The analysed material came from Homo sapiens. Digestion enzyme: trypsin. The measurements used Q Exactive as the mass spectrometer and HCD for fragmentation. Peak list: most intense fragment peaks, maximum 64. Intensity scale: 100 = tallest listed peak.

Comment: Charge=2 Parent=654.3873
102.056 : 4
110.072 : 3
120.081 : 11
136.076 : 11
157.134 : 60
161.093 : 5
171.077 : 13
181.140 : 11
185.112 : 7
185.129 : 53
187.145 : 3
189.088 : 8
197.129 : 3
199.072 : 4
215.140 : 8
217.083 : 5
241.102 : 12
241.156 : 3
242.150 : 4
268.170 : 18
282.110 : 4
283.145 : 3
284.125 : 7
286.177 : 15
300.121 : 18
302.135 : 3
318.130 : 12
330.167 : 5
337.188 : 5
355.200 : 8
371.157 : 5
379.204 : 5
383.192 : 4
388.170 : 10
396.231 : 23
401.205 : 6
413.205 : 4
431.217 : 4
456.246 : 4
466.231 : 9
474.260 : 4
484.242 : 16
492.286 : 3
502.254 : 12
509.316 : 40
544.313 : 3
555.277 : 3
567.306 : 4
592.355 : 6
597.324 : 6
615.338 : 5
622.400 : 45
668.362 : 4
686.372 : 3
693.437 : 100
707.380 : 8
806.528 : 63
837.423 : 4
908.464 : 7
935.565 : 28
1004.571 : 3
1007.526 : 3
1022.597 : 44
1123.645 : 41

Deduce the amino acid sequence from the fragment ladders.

Precursor neutral mass is 1306.760 Da (m/z 654.3873, charge state 2+).

y ladder as read from the C-terminus, with water plus a proton (19.018) as the base:
y1 181.140: +162.122 = R(+6.02)
y2 268.170: +87.030 = S
y3 396.231: +128.061 = Q
y4 509.316: +113.085 = L/I
y5 622.400: +113.084 = L/I
y6 693.437: +71.037 = A
y7 806.528: +113.091 = L/I
y8 935.565: +129.037 = E
y9 1022.597: +87.032 = S
y10 1123.645: +101.048 = T
How far from the last y ion to MH+? 184.12 = a gap consistent with A + L/I

In the b series, reading runs from the N-terminus and begins at a proton (1.007):
b2 185.129: +184.122 = a gap consistent with A + L/I
b3 286.177: +101.048 = T
b5 502.254: +216.077 = a gap consistent with C + L/I, or D + T, or E + S
b6 615.338: +113.084 = L/I
b7 686.372: +71.034 = A

That gives [184.122]TSELALLQSR[Label:13C(6)]; these steps do not settle the rest. Read L as L or I.

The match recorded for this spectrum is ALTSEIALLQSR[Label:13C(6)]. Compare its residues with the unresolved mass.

184.122 = AL (calculated 184.121)
Its calculated mass is 1306.755 Da, and the precursor gives 1306.760.

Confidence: very strong
Assignments:
- y6, 693.437
- y7, 806.528
- a2, 157.134
- b2, 185.129
- y5, 622.400
- y9, 1022.597
- y10, 1123.645
- y4, 509.316
- y8, 935.565
- y3, 396.231
- y2, 268.170
- internal TSE-H2O, 300.121
- b5-H2O, 484.242
- b3, 286.177
- internal TS-H2O, 171.077
- b5, 502.254
- internal TSE, 318.130
- y1, 181.140
- internal LT, 215.140
- b4-H2O, 355.200
- internal TS, 189.088
- b6-H2O, 597.324
- internal SEIA, 401.205
- internal SE, 217.083
- internal SEI, 330.167
- internal TS-CO, 161.093
- y3-NH3, 379.204
- b6, 615.338
- immonium E, 102.056
- internal LQ, 242.150
- internal LTSE, 431.217
- internal SE-H2O, 199.072
- a5, 474.260
- b7-H2O, 668.362
- internal LT-CO, 187.145
- b7, 686.372
- y4-NH3, 492.286
- internal LT-H2O, 197.129